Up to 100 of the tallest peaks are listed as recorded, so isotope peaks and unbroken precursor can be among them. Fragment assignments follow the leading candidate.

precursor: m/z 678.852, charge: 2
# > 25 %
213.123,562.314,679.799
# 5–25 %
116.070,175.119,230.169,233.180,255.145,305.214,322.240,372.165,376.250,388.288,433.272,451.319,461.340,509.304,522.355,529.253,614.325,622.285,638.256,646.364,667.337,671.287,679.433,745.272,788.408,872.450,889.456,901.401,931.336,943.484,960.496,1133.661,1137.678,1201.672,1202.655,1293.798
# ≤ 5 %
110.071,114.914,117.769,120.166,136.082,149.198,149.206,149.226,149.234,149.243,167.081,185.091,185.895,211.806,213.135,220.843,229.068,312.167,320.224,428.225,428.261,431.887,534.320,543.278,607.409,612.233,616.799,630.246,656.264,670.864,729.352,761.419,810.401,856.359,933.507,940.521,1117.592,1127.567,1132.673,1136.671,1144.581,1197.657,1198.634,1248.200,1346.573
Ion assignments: 116.070 y1, 213.123 y2, 433.272 b1, 562.314 b2, 788.408 b4, 889.456 b5, 960.496 b6, 1144.581 b8, 534.320 a2, 305.214 cleaved tag
Proposed peptide: [TMTpro]-QEPETAPSPP (prob. 99%)
Modifications: a TMTpro tag on the N-terminus
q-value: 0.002
From protein: Small ribosomal subunit protein mS23 (Mrps23, Q8VE22)
Species: Mus musculus
Measured neutral mass: 1355.689 Da
Order not fixed by the main ion series: P3-E4, P7-S8

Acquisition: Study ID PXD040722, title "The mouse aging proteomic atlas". Source organism: Mus musculus. Sample conditions: strain: C57BL/6J; genotype: wild type; mixed in run: ages 6, 15, 24 and 30 months. Proteins were proteolysed with trypsin. Data acquired on Orbitrap Fusion Lumos.